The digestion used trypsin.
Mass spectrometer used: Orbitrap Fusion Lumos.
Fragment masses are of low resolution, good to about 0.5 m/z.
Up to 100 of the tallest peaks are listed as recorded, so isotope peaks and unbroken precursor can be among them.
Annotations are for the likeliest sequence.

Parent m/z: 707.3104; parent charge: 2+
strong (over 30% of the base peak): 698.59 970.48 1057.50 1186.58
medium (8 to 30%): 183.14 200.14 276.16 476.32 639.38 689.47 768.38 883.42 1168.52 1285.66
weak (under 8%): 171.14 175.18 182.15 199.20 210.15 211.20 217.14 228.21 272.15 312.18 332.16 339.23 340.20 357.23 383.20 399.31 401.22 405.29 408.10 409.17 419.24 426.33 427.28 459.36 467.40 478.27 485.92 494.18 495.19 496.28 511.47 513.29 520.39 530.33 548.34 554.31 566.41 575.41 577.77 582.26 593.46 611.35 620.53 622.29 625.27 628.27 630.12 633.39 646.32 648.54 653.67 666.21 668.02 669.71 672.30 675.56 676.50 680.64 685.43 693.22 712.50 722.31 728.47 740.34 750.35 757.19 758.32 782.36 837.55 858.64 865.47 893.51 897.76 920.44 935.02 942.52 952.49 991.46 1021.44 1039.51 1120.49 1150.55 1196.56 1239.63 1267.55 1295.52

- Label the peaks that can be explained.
  175.18 -> y1; 200.14 -> a2; 210.15 -> b2-H2O; 228.21 -> b2; 276.16 -> y2; 339.23 -> b3-H2O; 340.20 -> b3-NH3; 357.23 -> b3; 405.29 -> y3; 426.33 -> b4-H2O; 427.28 -> b4-NH3; 476.32 -> y4; 628.27 -> b6-H2O; 639.38 -> y5; 698.59 -> p-H2O^2; 750.35 -> y6-H2O; 758.32 -> b7-NH3; 768.38 -> y6; 865.47 -> y7-H2O; 883.42 -> y7; 920.44 -> b8-H2O; 952.49 -> y8-H2O; 970.48 -> y8; 991.46 -> b9-H2O; 1039.51 -> y9-H2O; 1057.50 -> y9; 1120.49 -> b10-H2O; 1168.52 -> y10-H2O; 1186.58 -> y10; 1285.66 -> y11

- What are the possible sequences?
  QVESSDEYAETR, confident